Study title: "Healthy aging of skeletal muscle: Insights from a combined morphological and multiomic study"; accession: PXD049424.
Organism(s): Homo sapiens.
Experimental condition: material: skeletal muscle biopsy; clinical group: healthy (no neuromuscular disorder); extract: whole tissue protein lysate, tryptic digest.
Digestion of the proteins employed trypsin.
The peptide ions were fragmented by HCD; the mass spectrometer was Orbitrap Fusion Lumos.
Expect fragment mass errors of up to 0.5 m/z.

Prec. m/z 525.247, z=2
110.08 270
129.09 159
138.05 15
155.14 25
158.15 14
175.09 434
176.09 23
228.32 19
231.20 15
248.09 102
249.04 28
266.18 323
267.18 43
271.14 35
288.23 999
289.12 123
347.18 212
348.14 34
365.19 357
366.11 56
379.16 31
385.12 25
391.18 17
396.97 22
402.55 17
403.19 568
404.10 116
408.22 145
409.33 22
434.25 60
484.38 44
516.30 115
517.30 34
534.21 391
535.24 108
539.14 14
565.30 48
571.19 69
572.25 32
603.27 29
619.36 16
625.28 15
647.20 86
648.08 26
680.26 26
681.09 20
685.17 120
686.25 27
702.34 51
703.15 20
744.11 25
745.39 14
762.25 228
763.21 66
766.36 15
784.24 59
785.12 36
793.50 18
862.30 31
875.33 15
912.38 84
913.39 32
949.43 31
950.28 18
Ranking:
1. HKVC[+47.9847]MDLR: 90%
PTMs: trioxidation on C4
Molecular formula: C41H72N14O14S2
Theoretical neutral mass: 1048.4794 Da
Matched intensity: 72%
Backbone bonds with an ion: 7 of 7
Observed mass: 1048.479 Da
Residues whose order the peaks leave open: none
Peak labels: y1 = 175.09 | b2-H2O = 248.09 | b2 = 266.18 | y2-NH3 = 271.14 | y2 = 288.23 | b3-H2O = 347.18 | b3 = 365.19 | b3+i = 366.11 | y3-H2O = 385.12 | y3 = 403.19 | y3+i = 404.10 | y4 = 534.21 | y4+i = 535.24 | b5 = 647.20 | b5+i = 648.08 | y5 = 685.17 | y5+i = 686.25 | b6 = 762.25 | b6+i = 763.21 | y6 = 784.24 | y6+i = 785.12 | b7 = 875.33 | y7 = 912.38 | y7+i = 913.39